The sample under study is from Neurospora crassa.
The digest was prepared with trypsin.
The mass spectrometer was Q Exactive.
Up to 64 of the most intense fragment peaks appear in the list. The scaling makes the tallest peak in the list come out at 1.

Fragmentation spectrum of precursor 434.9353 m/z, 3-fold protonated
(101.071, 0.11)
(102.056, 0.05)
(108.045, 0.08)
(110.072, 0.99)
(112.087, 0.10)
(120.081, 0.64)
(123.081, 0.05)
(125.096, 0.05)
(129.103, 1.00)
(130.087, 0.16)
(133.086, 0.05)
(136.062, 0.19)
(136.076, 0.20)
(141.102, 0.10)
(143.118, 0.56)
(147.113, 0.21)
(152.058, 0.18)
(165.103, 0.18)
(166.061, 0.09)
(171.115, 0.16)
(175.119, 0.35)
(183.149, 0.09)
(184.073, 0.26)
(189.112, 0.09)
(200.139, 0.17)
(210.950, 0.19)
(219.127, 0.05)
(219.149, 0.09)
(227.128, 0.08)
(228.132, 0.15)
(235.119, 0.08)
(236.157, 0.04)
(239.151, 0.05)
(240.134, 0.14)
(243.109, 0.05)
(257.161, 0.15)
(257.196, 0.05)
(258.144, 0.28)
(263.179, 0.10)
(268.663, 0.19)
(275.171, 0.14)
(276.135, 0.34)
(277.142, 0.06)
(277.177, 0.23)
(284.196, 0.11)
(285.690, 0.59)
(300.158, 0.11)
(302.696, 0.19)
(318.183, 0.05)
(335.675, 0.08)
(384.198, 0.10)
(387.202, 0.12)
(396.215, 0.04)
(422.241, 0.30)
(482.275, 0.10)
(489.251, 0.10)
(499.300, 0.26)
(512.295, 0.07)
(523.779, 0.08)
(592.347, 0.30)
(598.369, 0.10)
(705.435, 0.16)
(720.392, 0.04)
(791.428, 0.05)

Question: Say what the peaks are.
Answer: 101.071 = immonium Q; 120.081 = immonium F; 129.103 = b2++; 130.087 = y1-NH3; 147.113 = y1; 243.109 = internal GNA; 257.161 = y2-H2O; 257.196 = b2; 258.144 = y2-NH3; 275.171 = y2; 284.196 = internal AVL; 318.183 = internal GIF; 422.241 = y3; 482.275 = b5-NH3; 499.300 = b5; 592.347 = y5; 598.369 = b6; 705.435 = y6

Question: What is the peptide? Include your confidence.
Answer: KKGNAVLGIFQK
Posterior probability: 99%

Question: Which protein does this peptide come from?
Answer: Fatty acid synthase subunit alpha (cel-1, V5IMT9), residues 1539 to 1550.

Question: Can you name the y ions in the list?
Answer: y1, y2, y3, y5 and y6.

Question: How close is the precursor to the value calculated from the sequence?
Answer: Taking 434.9346 as the calculated m/z, the error equals +1.6 ppm.

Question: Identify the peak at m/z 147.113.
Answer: m/z 147.113 = y1; the last residue (K), charge 1+.